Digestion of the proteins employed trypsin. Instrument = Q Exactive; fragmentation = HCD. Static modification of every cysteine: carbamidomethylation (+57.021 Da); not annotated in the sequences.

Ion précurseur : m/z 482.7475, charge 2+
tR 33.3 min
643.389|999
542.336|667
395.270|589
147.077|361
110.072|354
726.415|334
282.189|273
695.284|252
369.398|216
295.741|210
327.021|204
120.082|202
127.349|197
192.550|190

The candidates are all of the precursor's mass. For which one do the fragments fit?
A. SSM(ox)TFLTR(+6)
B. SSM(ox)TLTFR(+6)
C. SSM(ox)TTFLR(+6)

Choice A, SSM(ox)TFLTR(+6). Matched ions (b and y): 4 for A, 2 for B and 2 for C.

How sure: secure, 99%
Ion assignments: 120.082: F immonium | 147.077: a2 | 282.189: y2 | 395.270: y3 | 542.336: y4 | 643.389: y5